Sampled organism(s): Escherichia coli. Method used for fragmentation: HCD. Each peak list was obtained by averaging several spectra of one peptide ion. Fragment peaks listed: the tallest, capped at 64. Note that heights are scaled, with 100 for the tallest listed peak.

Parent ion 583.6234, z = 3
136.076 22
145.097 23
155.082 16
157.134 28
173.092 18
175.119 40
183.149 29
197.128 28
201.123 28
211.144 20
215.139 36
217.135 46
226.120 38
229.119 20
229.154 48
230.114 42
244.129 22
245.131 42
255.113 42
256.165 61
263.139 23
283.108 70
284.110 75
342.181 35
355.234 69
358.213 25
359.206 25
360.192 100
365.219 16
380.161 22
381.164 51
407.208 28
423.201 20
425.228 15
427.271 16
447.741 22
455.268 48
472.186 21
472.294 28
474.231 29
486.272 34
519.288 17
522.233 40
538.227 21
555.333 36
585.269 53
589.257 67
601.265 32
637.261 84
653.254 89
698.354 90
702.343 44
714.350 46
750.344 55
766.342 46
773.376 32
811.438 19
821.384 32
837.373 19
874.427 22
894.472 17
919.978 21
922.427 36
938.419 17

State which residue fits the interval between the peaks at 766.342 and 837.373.
The peaks are 71.031 apart, matching alanine (A) with residue mass 71.037.

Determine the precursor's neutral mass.
Take the m/z, subtract 1.00728, multiply what remains by 3, and you get 1747.848 Da.

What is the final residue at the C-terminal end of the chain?
R, that is, arginine.

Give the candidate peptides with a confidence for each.
DPQMLLITAIDDTM(ox)R (0.90); alternatively DPQM(ox)LLITAIDDTMR (0.10)
Too few site-determining ions to place the modification firmly.

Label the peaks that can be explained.
* 175.119 = y1
* 423.201 = y3
* 538.227 = y4
* 653.254 = y5
* 766.342 = y6
* 837.373 = y7
* 938.419 = y8
* 472.186 = b4
* 585.269 = b5
* 698.354 = b6
* 811.438 = b7
* 359.206 = y3-CH4SO
* 474.231 = y4-CH4SO
* 589.257 = y5-CH4SO
* 702.343 = y6-CH4SO
* 773.376 = y7-CH4SO
* 874.427 = y8-CH4SO
* 894.472 = b8-H2O

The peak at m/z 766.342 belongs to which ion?
m/z 766.342 represents y6, namely the last 6 residues (IDDTMR), charge 1+.